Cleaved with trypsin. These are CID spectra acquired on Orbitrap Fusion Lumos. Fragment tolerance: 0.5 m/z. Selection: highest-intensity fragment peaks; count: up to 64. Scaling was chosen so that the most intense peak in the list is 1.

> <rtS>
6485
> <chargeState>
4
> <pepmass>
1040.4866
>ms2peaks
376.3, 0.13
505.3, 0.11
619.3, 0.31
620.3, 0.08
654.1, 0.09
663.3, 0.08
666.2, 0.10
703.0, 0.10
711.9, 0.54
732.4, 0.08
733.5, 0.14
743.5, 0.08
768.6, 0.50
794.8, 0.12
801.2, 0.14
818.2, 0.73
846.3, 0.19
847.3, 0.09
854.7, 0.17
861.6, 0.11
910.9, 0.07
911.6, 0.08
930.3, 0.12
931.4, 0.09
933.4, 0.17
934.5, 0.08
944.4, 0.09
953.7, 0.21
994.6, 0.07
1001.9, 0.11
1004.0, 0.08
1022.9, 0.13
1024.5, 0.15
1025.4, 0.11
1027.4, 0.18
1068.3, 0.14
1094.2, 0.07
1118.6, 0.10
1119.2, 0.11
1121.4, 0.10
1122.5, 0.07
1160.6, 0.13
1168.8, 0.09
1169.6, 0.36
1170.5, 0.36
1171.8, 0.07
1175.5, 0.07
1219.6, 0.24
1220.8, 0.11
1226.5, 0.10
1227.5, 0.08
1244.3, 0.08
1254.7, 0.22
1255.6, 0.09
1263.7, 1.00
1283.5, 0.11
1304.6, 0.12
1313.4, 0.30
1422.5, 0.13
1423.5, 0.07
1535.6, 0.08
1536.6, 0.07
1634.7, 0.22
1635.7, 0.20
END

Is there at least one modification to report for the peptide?
Modified: yes (a TMT 6/10/11-plex tag on the N-terminus, phosphorylation on S3, oxidation on M10 and a TMT 6/10/11-plex tag on K33).

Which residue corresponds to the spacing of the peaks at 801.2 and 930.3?
Subtraction gives 129.1, which matches the residue mass of glutamate (E) (129.0).

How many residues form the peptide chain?
It contains 33 residues.

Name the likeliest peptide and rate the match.
[TMT6plex]-EGS[Phospho]AFEDDDM[Oxidation]LVSTTTSNLLLESEQSTSNLNEK[TMT6plex] (almost certain)

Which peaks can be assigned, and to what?
376.3 is y1 | 505.3 is y2 | 619.3 is y3 | 732.4 is y4 | 846.3 is y5 | 933.4 is y6 | 733.5 is y11^2+ | 854.7 is y13^2+ | 910.9 is y14^2+ | 1024.5 is y16^2+ | 1068.3 is y17^2+ | 1118.6 is y18^2+ | 1169.6 is y19^2+ | 1219.6 is y20^2+ | 654.1 is b4 | 801.2 is b5 | 930.3 is b6 | 1422.5 is b10 | 711.9 is b10^2+ | 1535.6 is b11 | 1634.7 is b12 | 1226.5 is b20^2+ | 1283.5 is b21^2+ | 1027.4 is b7-H2O | 1004.0 is b16-H2O^2+ | 1121.4 is y8 or b19-H3PO4^2+ | 620.3 is y3 isotope | 847.3 is y5 isotope | 934.5 is y6 isotope | 1423.5 is b10 isotope | 1635.7 is b12 isotope

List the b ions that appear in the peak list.
b4, b5, b6, b10, b11, b12, b20 and b21.

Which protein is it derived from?
Double-strand-break repair protein rad21 homolog (RAD21, O60216), residues 173 to 205.

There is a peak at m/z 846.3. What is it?
The identity of the m/z 846.3 peak is y5: the last 5 residues (NLNEK), charge 1+.

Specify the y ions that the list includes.
y1, y2, y3, y4, y5, y6, y11, y13, y14, y16, y17, y18, y19 and y20.